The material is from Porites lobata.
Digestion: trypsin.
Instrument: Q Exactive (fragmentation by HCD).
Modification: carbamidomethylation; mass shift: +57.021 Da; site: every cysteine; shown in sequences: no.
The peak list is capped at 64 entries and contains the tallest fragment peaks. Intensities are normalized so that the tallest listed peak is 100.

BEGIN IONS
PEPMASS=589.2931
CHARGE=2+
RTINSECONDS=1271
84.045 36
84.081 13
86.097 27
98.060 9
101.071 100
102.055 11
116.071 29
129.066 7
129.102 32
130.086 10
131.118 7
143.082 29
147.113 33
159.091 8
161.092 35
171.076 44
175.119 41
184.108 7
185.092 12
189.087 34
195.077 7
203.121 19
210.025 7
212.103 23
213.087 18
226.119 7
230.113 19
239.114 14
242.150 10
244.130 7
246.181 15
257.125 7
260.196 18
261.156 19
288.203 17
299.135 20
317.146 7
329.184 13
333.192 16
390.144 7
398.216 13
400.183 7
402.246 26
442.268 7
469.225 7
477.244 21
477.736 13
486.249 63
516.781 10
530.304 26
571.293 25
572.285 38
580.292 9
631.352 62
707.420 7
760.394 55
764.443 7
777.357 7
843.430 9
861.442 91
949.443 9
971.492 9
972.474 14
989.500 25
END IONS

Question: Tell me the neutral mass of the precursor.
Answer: First m/z − 1.00728, then × 2: 1176.572 Da.

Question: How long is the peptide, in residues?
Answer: 10 residues long.

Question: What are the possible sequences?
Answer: STQTETQNLR [very high, 99%]

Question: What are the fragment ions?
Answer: 101.071 [imm. Q]; 861.442 [y7]; 486.249 [y8-H2O^2]; 631.352 [y5]; 760.394 [y6]; 171.076 [b2-H2O]; 175.119 [y1]; 84.045 [imm. E-H2O]; 161.092 [a2]; 189.087 [b2]; 86.097 [imm. L/I]; 402.246 [y3]; 530.304 [y4]; 989.500 [y8]; 212.103 [TQ-H2O internal]; 299.135 [b3-H2O]; 230.113 [TQ internal]; 288.203 [y2]; 972.474 [y8-NH3]; 102.055 [imm. E]; 843.430 [y7-H2O]; 580.292 [parent-H2O^2]; 971.492 [y8-H2O]; 317.146 [b3]; 400.183 [b4-H2O]

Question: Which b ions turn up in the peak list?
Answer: b2 and b3.

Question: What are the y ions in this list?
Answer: y1, y2, y3, y4, y5, y6, y7 and y8.